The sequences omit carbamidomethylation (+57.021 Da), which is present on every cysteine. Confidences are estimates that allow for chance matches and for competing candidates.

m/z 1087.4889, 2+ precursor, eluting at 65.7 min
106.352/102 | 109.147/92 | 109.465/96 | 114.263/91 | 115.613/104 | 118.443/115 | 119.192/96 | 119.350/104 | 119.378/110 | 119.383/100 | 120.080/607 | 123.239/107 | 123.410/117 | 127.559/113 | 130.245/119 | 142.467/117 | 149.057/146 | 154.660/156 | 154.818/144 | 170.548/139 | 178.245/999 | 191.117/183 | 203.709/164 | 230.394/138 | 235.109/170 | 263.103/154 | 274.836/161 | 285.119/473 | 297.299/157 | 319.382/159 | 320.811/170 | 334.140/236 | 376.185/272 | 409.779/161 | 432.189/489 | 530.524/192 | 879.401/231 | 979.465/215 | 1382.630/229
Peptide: LDFADETFDAAVSNFVFHE (prob. 0.90)
Elemental formula: C100H136N22O33
Theoretical neutral mass: 2172.9640 Da
Precursor error: -0.4 ppm
Explained intensity: 30%
Bonds covered: 4 of 18
Precursor neutral mass: 2172.963 Da
Order not fixed by the main ion series: L1-F3, A4-V12, S13-V16, H18-E19
Labelled peaks: {"120.08": "imm F", "432.19": "y3", "285.12": "y2", "376.19": "b3", "334.14": "internal DFA", "879.40": "y7"}

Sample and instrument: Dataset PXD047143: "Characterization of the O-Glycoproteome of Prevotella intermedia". The sample was obtained from Prevotella intermedia ATCC 25611 = DSM 20706. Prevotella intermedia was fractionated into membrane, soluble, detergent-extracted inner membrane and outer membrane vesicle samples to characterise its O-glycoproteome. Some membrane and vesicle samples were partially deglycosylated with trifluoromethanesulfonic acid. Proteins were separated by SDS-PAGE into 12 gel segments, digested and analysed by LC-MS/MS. The proteins underwent trypsin digestion. The measurements were made on Orbitrap Fusion Lumos.